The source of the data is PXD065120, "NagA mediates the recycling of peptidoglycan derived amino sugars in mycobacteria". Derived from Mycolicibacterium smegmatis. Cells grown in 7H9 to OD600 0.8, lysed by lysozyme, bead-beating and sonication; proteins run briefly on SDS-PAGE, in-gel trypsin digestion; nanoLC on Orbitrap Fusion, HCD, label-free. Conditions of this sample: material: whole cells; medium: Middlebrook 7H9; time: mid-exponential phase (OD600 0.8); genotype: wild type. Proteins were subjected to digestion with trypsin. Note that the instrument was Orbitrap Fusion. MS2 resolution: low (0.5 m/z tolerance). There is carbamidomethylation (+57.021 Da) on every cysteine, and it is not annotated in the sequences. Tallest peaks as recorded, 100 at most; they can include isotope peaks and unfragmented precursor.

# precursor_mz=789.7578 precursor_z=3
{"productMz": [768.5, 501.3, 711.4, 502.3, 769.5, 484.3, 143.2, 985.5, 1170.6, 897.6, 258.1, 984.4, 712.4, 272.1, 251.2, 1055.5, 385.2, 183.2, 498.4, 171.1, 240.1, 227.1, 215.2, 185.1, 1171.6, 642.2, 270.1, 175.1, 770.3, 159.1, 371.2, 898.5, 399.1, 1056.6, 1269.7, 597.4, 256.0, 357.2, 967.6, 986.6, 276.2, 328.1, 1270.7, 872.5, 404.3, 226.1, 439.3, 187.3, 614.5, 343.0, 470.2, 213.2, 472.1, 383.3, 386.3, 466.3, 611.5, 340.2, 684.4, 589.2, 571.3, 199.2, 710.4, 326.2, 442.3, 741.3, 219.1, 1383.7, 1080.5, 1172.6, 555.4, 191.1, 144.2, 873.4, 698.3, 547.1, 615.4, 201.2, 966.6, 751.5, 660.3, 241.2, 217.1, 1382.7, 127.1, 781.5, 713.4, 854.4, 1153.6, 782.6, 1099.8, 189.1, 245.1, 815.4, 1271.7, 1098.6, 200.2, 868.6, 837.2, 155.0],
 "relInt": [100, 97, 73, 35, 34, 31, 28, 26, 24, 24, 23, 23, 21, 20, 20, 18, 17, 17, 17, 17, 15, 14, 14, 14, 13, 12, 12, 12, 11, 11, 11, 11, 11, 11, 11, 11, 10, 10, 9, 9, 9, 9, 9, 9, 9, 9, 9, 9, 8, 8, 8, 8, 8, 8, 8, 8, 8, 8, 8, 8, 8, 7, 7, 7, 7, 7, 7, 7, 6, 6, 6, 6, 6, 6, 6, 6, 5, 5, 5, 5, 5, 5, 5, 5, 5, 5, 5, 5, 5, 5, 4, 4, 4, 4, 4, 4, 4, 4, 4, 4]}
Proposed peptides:
#1 GLSMVDGVLLLVDASEGPLPQTR	confident, 99%
Modified residues: none
Calculated monoisotopic mass: 2366.2515 Da
Precursor error: +0.0 ppm
Intensity explained: 63%
Bonds covered: 17 of 22
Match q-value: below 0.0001
Protein: Large ribosomal subunit assembly factor BipA (typA, I7G6X1)
Residues: 96-118
Species: Mycolicibacterium smegmatis
Stretches of unproven order: G1-L2, M4-G7, V8-L9
Peak annotations: 768.5: y7+; 501.3: y4+; 711.4: y6+; 502.3: y4+ 13C; 769.5: y7+ 13C; 484.3: y4-NH3+ or b10-H2O++; 143.2: a2+; 985.5: b10+; 1170.6: y11+; 897.6: y8+; 258.1: b3+; 984.4: y9+; 712.4: y6+ 13C; 251.2: y4++; 1055.5: y10+; 171.1: b2+; 240.1: b3-H2O+; 1171.6: y11+ 13C; 642.2: b7-H2O+; 175.1: y1+; 898.5: y8+ 13C; 1056.6: y10+ 13C; 1269.7: y12+; 597.4: y5-NH3+; 967.6: b10-H2O+ or y9-NH3+; 986.6: b10+ 13C; 276.2: y2+; 1270.7: y12+ 13C; 872.5: b9+; 404.3: y3+; 614.5: y5+; 470.2: b5-H2O+; 741.3: b8-H2O+; 1383.7: b14+; 873.4: b9+ 13C; 966.6: y9-H2O+; 660.3: b7+; 1382.7: y13+; 1098.6: b11+; 868.6: b18-H2O++